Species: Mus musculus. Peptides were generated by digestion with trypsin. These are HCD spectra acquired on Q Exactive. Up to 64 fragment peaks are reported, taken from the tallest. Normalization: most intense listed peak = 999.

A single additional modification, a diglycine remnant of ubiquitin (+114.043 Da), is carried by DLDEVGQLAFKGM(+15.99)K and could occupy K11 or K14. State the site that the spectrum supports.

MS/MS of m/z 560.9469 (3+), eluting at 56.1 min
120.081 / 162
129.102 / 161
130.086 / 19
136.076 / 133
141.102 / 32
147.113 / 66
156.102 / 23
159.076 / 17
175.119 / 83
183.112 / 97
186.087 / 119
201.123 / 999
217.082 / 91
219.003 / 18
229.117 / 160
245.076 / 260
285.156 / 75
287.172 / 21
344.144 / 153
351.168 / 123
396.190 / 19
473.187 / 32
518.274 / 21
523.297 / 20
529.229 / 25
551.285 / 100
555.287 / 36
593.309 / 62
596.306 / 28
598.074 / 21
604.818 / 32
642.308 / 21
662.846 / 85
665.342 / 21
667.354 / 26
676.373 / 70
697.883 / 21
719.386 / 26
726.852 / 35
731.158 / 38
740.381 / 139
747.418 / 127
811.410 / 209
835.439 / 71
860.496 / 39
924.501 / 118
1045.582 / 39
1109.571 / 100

K11 accounts for y1 at 147.113 and y3 at 351.168, which K14 cannot do. The modification sits at K11, so the peptide is DLDEVGQLAFK(+114.04)GM(+15.99)K.

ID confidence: confident, 99%
Peak assignments: 120.081 = Imm-F | 129.102 = y1-H2O | 130.086 = y1-NH3 | 147.113 = y1 | 186.087 = internal GQ | 201.123 = a2 | 217.082 = internal DE-CO | 229.117 = b2 | 245.076 = internal DE | 285.156 = internal VGQ | 287.172 = y3-CH4SO | 344.144 = b3 | 351.168 = y3 | 473.187 = b4 | 518.274 = y8-NH3^2 | 555.287 = y9^2 | 593.309 = y4 | 596.306 = y10-NH3^2 | 604.818 = y10^2 | 676.373 = y5-CH4SO | 726.852 = y12^2 | 740.381 = y5 | 811.410 = y6 | 860.496 = y7-CH4SO | 924.501 = y7 | 1045.582 = y9-CH4SO | 1109.571 = y9